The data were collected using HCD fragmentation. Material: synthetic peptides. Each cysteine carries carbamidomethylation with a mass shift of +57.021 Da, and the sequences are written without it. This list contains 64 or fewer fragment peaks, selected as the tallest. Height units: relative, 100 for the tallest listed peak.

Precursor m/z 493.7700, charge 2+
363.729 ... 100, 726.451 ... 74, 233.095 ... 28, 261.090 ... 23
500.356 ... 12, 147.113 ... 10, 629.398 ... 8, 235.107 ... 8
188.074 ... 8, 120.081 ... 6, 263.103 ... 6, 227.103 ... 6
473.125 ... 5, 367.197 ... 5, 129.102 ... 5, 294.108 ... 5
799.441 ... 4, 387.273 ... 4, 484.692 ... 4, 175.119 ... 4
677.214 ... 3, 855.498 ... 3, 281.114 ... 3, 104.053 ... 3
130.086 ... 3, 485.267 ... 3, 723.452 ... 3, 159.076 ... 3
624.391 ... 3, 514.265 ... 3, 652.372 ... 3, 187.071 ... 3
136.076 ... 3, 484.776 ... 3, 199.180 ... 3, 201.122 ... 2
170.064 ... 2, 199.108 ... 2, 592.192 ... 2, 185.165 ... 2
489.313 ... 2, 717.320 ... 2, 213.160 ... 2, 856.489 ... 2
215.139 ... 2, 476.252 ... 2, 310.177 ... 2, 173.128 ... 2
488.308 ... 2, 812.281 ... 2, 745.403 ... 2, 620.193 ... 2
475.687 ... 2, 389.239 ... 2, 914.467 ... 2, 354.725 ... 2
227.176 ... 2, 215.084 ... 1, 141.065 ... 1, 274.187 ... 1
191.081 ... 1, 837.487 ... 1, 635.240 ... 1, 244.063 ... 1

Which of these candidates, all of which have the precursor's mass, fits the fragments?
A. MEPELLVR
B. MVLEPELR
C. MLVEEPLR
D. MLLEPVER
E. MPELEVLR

MEPELLVR, candidate A. Tally of matched b and y ions: 9 for A, 2 for B, 2 for C, 2 for D and 4 for E.

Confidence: almost certain, 99%
Assigned peaks: 175.12 = y1, 274.19 = y2, 387.27 = y3, 500.36 = y4, 629.40 = y5, 726.45 = y6, 363.73 = y6++, 855.50 = y7, 261.09 = b2, 354.73 = y6-H2O++, 837.49 = y7-H2O, 233.10 = a2, 185.17 = int. LV-CO, 199.11 = int. EP-CO, 199.18 = int. LL-CO, 213.16 = int. LV, 227.10 = int. EP, 227.18 = int. LL, 104.05 = imm(M)